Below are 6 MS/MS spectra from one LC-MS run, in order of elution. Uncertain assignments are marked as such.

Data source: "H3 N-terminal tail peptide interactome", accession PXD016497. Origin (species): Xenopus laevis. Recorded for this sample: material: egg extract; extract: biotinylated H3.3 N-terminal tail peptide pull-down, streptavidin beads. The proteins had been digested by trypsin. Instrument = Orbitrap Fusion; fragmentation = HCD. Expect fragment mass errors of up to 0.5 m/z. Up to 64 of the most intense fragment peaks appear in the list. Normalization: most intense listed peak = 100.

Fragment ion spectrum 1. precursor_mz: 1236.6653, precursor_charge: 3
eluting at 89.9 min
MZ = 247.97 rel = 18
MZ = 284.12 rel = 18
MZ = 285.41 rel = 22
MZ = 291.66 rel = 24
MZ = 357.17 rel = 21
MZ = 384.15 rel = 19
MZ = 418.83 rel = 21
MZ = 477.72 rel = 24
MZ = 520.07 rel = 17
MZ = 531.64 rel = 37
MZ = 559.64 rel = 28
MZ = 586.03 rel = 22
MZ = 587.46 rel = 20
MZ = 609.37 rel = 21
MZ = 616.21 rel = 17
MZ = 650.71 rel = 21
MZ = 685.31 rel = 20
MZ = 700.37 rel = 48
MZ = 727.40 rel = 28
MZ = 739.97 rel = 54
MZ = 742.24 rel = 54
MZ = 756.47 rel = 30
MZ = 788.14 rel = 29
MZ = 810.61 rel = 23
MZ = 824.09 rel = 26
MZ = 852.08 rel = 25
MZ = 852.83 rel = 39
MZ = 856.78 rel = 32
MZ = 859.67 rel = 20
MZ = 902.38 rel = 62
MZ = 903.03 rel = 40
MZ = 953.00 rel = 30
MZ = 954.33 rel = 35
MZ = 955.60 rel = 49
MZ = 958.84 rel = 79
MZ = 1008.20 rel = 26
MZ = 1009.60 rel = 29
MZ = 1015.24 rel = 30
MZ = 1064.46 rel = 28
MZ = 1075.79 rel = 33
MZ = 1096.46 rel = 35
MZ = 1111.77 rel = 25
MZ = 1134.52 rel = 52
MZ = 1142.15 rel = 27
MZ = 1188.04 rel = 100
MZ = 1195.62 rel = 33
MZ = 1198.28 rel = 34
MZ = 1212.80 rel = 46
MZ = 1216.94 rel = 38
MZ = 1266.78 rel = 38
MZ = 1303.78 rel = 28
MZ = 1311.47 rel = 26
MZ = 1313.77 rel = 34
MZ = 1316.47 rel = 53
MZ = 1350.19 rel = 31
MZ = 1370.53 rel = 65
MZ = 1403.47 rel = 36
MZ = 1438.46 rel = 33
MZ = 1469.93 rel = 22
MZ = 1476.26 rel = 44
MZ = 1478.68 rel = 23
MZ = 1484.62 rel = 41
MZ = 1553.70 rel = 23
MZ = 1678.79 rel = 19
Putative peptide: no confident match

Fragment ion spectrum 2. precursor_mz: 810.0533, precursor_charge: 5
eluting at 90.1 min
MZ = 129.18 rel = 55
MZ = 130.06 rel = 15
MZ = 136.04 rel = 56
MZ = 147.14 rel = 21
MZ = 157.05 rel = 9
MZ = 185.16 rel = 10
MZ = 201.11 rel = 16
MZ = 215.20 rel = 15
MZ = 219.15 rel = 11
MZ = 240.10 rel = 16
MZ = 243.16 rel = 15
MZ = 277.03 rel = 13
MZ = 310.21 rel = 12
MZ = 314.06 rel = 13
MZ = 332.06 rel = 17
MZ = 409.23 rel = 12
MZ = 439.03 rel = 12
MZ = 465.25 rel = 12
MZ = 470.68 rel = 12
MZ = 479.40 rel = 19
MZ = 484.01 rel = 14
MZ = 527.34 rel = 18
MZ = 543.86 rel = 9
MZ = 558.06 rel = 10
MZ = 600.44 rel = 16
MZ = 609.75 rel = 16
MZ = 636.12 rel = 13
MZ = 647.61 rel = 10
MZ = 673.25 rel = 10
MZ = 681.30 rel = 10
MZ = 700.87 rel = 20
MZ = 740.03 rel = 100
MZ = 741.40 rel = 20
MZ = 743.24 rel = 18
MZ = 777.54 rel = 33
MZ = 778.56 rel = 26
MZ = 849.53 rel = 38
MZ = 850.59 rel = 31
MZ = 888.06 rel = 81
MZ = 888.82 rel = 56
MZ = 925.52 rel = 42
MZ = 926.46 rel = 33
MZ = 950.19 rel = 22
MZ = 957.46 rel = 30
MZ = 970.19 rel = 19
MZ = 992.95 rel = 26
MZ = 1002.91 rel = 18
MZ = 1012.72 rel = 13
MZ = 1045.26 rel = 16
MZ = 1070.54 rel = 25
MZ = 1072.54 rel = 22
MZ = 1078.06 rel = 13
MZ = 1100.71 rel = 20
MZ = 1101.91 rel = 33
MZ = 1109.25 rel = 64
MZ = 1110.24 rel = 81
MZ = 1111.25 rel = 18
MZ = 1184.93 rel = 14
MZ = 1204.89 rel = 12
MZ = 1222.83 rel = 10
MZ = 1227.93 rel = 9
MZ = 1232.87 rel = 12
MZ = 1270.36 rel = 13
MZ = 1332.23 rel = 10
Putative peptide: KEGNASGVTLLEALDCIIPPQRPTAKPLRLPLQDVYK at M+2
How sure: 90%
Close rivals: none found
From protein: Elongation factor 1-alpha, oocyte form (eef1ao, P17507)
Position in protein: 219-255
Peaks accounted for: {"129.18": "y1-18", "136.04": "imm Y", "147.14": "y1", "215.20": "b4(2+)", "240.10": "b2-18", "310.21": "y2", "409.23": "y3", "479.40": "b10(2+)", "600.44": "b12(2+)", "636.12": "b13(2+)", "740.03": "y19(3+)", "743.24": "b8", "777.54": "y20(3+)", "849.53": "y22(3+)", "888.06": "y23(3+)", "925.52": "y24(3+)", "957.46": "b10", "1070.54": "b11", "1109.25": "y19(2+)"}

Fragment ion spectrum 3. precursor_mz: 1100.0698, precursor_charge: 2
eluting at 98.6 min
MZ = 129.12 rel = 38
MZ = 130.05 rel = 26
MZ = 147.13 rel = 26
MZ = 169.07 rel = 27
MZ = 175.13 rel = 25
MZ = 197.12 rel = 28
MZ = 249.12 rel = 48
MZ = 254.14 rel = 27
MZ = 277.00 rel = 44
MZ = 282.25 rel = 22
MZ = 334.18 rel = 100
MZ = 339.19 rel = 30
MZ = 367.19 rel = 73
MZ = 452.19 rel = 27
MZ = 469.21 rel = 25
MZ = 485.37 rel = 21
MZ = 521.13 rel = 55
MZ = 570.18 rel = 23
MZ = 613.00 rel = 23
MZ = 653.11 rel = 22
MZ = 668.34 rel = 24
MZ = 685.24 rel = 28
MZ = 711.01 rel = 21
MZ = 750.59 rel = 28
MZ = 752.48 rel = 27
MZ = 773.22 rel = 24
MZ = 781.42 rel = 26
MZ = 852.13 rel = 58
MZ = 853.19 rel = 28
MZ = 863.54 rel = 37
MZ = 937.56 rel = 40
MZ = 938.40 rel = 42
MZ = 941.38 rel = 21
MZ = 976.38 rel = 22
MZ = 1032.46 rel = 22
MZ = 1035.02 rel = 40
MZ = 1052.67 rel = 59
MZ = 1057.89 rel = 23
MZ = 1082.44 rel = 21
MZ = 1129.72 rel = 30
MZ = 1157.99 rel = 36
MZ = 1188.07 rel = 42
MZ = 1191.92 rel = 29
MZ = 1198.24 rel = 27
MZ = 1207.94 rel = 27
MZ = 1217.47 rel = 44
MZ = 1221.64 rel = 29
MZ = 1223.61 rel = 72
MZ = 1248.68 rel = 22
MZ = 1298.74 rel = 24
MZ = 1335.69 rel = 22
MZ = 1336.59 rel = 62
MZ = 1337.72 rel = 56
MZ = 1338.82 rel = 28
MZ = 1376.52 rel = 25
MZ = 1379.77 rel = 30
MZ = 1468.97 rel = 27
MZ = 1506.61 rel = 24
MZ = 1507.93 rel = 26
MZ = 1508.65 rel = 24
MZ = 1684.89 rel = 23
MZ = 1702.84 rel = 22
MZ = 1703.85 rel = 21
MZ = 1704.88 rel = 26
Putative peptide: IYGYPVGIIGNN[+0.9840]GVLFSESAK
How sure: 95%
Close rivals: none found
Precursor mass error: -0.4 ppm
Peaks accounted for: {"129.12": "y1-18", "147.13": "y1", "249.12": "a2", "277.00": "b2", "334.18": "b3", "469.21": "a4", "521.13": "y5", "668.34": "y6", "750.59": "b7", "781.42": "y7", "852.13": "y17(2+)", "863.54": "b8", "937.56": "y9", "976.38": "b9", "1052.67": "y10", "1129.72": "b11-18", "1223.61": "y12", "1336.59": "y13", "1337.72": "y13+i", "1506.61": "y15", "1684.89": "y17-18", "1702.84": "y17", "1703.85": "y17+i"}

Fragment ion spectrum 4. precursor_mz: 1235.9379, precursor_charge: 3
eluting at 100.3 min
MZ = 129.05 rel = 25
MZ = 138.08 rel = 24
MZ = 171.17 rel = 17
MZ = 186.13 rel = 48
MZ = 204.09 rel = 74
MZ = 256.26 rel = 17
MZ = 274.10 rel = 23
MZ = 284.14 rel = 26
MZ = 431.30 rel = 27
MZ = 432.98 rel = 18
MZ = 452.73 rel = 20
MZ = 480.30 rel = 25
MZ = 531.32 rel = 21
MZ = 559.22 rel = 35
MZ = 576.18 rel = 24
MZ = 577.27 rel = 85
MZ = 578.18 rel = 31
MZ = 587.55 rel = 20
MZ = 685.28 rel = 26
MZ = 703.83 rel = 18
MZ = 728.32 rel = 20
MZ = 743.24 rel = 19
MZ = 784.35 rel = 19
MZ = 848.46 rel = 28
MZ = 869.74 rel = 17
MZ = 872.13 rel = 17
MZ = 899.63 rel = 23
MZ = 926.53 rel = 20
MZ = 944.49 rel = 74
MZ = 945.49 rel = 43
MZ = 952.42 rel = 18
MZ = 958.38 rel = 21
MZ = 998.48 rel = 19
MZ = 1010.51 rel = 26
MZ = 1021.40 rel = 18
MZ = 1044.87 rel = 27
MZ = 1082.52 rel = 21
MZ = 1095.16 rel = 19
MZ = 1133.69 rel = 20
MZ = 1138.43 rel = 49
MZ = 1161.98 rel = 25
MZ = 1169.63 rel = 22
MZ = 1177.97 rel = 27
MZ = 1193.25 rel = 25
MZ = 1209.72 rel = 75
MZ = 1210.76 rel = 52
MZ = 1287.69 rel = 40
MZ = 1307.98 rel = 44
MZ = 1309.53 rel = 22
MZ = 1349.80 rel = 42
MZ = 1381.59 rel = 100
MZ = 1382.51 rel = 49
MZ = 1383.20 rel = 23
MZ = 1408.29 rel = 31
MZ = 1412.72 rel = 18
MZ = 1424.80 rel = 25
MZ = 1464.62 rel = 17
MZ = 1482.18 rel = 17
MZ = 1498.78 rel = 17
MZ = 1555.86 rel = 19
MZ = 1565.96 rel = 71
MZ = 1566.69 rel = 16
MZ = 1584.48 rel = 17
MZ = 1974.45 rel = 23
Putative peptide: KIGYNPATVPFVPISGWHGDN[+0.9840]MLEASTNMPWFK
How sure: 40%
Close rivals: KIGYNPATVPFVPISGWHGDNMLEASTNMPWFK at M+1 (35%)
Peaks accounted for, taking the likeliest candidate: {"129.05": "y1-18", "480.30": "y3", "559.22": "b5-17 or y4-18", "576.18": "b5", "577.27": "y4", "578.18": "y4+i", "728.32": "y12(2+)", "899.63": "b25(3+)", "926.53": "b9-18", "944.49": "b9", "945.49": "b9+i", "1010.51": "y8", "1082.52": "y29(3+)", "1138.43": "b31(3+)", "1161.98": "y20(2+)", "1193.25": "y32(3+)", "1209.72": "y21(2+)", "1287.69": "b12", "1381.59": "y24(2+)", "1383.20": "b26-18(2+)", "1482.18": "y26(2+)", "1565.96": "y28(2+)"}

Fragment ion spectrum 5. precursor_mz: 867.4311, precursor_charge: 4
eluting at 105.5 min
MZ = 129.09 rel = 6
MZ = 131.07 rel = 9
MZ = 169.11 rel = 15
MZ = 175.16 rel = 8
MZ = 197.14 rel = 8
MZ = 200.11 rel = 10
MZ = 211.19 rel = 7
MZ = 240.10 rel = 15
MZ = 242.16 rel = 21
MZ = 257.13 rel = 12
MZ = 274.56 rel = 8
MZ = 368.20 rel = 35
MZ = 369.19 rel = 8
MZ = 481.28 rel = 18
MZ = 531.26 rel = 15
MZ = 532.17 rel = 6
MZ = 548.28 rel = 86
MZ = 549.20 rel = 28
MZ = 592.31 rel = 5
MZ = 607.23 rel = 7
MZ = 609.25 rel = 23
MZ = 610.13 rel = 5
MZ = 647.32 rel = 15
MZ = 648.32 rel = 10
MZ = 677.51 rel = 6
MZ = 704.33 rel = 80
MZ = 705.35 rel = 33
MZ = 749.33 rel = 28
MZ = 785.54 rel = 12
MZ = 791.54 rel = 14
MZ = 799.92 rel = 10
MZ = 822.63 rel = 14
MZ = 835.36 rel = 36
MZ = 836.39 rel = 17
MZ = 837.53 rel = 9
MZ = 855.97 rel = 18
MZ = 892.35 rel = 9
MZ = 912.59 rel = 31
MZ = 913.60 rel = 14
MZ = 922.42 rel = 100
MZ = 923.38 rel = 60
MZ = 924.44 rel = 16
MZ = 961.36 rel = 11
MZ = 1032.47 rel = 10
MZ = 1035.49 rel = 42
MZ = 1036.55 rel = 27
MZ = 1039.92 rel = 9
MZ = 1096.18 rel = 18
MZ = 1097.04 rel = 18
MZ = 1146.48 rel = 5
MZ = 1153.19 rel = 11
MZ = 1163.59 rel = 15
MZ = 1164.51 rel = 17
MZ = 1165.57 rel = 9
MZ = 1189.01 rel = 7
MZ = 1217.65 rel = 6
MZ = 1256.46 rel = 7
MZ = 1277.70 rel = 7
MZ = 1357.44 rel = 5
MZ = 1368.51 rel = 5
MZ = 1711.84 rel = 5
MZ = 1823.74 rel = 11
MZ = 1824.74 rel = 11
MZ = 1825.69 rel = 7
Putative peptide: LQVEHPCTEM[+15.9949]ICD[-18.0106]VNLPAAQLQISMGVPLYR
How sure: 35%
Close rivals: LQVEHPCT[-18.0106]EM[+15.9949]ICDVNLPAAQLQISMGVPLYR (30%); LQVEHPCTE[-18.0106]M[+15.9949]ICDVNLPAAQLQISMGVPLYR (15%)
From protein: acetyl-CoA carboxylase (LOC108715603, A0A1L8HZX3)
Position in protein: 545-575
Peaks accounted for, taking the likeliest candidate: {"175.16": "y1", "242.16": "b2", "274.56": "y4(2+)", "531.26": "y4-17", "532.17": "y4-17+i", "548.28": "y4", "549.20": "y4+i", "607.23": "b5", "647.32": "y5", "704.33": "y6 or b6", "749.33": "b13(2+)", "822.63": "y15(2+)", "835.36": "y7", "836.39": "y7+i", "855.97": "b15(2+)", "912.59": "b16(2+)", "922.42": "y8", "923.38": "y8+i", "961.36": "b17(2+)", "1032.47": "b19(2+)", "1035.49": "y9", "1036.55": "y9+i", "1096.18": "b20(2+)", "1146.48": "y10-17", "1163.59": "y10", "1823.74": "b16", "1824.74": "b16+i"}

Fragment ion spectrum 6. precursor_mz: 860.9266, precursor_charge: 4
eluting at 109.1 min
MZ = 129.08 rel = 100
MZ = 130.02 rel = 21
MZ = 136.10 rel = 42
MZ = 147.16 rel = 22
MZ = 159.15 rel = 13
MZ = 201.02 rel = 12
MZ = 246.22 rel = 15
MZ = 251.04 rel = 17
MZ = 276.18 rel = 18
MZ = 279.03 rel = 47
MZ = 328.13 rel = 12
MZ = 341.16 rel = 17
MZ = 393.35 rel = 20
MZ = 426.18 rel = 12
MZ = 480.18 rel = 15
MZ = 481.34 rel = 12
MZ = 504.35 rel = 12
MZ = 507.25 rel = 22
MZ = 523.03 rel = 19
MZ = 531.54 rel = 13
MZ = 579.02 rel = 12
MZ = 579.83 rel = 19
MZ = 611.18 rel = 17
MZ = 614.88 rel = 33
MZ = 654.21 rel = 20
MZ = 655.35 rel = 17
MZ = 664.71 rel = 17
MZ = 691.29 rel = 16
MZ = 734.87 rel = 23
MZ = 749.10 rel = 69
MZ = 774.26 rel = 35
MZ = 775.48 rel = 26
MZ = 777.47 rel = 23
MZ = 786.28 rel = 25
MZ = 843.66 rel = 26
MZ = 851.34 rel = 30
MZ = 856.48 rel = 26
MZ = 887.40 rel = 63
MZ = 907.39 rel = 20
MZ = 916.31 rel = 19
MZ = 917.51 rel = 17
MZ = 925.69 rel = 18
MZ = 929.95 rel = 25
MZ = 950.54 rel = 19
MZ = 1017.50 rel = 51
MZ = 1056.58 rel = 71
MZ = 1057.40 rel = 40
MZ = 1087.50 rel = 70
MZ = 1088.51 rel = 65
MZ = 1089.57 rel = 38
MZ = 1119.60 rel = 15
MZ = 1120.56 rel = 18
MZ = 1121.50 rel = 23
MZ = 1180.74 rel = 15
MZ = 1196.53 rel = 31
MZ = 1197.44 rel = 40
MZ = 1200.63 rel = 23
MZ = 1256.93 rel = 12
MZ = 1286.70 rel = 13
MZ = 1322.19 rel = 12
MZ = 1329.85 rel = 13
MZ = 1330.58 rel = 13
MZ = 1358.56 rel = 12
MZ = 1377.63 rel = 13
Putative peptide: YDLDFKSPDDPSRYISPDQLAELYMSFVK at M+1
How sure: 90%
Close rivals: none found
From protein: phosphopyruvate hydratase (eno1.L, Q8AVT0)
Position in protein: 257-285
Peaks accounted for: {"129.08": "y1-18", "136.10": "imm Y", "147.16": "y1", "246.22": "y2", "251.04": "a2", "279.03": "b2", "393.35": "y3", "480.18": "y4", "507.25": "b4", "611.18": "y5", "654.21": "b5", "691.29": "b12(2+)", "749.10": "y19(3+)", "774.26": "y6", "851.34": "b7-18", "856.48": "p-18(4+)", "887.40": "y7", "907.39": "b15(2+)", "950.54": "b16(2+)", "1056.58": "b18(2+)", "1087.50": "y9", "1120.56": "b19(2+)", "1196.53": "b10", "1200.63": "y10", "1329.85": "y23(2+)"}